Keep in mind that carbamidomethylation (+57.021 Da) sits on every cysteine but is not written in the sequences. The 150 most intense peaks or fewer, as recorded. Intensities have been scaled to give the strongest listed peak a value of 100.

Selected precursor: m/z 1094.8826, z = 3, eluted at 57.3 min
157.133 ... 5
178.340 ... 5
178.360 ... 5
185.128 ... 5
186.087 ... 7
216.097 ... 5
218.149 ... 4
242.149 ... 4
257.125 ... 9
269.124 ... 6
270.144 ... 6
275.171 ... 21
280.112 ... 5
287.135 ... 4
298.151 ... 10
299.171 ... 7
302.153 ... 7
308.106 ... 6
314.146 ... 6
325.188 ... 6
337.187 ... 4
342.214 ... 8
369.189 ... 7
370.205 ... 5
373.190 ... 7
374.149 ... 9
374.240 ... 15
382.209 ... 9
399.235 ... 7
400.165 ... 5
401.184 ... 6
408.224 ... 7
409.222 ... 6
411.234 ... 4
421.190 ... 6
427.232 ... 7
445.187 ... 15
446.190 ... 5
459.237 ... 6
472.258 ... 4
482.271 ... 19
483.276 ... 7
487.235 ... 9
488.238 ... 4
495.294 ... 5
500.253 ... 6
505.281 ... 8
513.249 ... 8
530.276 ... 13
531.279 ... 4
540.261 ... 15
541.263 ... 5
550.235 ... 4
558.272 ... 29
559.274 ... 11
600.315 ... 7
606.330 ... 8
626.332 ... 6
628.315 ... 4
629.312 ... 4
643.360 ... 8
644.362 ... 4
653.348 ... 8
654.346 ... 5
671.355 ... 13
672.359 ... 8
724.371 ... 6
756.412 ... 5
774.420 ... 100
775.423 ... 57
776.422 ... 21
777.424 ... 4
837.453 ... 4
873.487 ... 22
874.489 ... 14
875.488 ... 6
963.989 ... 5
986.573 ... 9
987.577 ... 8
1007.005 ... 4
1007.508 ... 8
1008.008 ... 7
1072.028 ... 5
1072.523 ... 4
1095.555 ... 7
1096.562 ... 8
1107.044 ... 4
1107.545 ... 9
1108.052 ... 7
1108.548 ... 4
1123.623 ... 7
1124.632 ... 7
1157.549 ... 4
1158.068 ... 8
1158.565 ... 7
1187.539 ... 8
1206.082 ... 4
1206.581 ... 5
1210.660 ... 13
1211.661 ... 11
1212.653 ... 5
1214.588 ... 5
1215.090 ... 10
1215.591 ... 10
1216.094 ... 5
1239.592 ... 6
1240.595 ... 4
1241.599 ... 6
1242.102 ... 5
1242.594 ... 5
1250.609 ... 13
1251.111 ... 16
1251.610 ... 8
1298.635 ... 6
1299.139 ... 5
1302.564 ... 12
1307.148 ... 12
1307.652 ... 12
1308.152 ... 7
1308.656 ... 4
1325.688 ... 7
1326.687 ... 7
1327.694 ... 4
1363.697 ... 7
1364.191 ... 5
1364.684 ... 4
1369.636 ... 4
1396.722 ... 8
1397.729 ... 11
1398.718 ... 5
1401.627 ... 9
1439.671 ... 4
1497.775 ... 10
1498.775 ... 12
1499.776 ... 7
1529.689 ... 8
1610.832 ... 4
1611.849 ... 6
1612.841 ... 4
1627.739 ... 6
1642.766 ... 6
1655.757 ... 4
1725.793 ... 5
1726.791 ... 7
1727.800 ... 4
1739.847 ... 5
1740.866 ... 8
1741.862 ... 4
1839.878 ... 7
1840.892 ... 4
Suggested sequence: LAGGAGMILANTAESGEELTADSHLVPATMVGAK (confidence 99%)
Modified residues: none | Monoisotopic mass: 3281.6272 Da | Error: -0.4 ppm | Intensity explained: 61% | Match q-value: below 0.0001 | Precursor neutral mass: 3281.626 Da | Residues the ladder does not order: L1-A2, L9-A10, A13-E14, S15-L19, P27-A28, A33-K34
Fragment ions: y2 at 218.15; y3 at 275.17; y4 at 374.24; y5 at 505.28; y6 at 606.33; y8 at 774.42; y9 at 873.49; y10 at 986.57; y11 at 1123.62; y12 at 1210.66; y13 at 1325.69; y14 at 1396.72; y15 at 1497.78; y20++ at 1007.01; y22++ at 1107.04; y23++ at 1157.55; y24++ at 1214.59; b2 at 185.13; b3 at 242.15; b4 at 299.17; b5 at 370.21; b6 at 427.23; b7 at 558.27; b8 at 671.36; y8-H2O at 756.41; y24-NH3++ at 1206.08; y25-NH3++ at 1241.60; b6-H2O at 409.22; b7-H2O at 540.26; b8-H2O at 653.35; b10-H2O at 837.45; b18-NH3 at 1655.76; a2 at 157.13; a5 at 342.21; a6 at 399.24; a7 at 530.28; a8 at 643.36; int AN at 186.09; int NT at 216.10; int AGGA at 257.13; int ANT-H2O at 269.12; int PAT at 270.14; int ANT at 287.14; int GMI at 302.15; int AGMI at 373.19; int PATM at 401.18; int PATMV at 500.25; a7 iso1 at 531.28; b7-H2O iso1 at 541.26; b7 iso1 at 559.27; a8 iso1 at 644.36; b8-H2O iso1 at 654.35; b8 iso1 at 672.36; y8 iso1 at 775.42; y8 iso2 at 776.42; y8 iso3 at 777.42; y9 iso1 at 874.49; y9 iso2 at 875.49; y10 iso1 at 987.58; y20++ iso1 at 1007.51; y20++ iso2 at 1008.01; y22++ iso1 at 1107.55; y22++ iso2 at 1108.05; y22++ iso3 at 1108.55; y11 iso1 at 1124.63; y24-NH3++ iso1 at 1206.58; y12 iso1 at 1211.66; y24++ iso1 at 1215.09; y24++ iso2 at 1215.59; y24++ iso3 at 1216.09; y25-NH3++ iso1 at 1242.10; y25-NH3++ iso2 at 1242.59; y13 iso1 at 1326.69; y13 iso2 at 1327.69; y14 iso1 at 1397.73; y15 iso1 at 1498.78; y15 iso2 at 1499.78

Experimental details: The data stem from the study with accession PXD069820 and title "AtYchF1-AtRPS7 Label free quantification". Material from Arabidopsis thaliana was analysed. The digesting enzyme was trypsin. These are HCD spectra acquired on Orbitrap Fusion Lumos.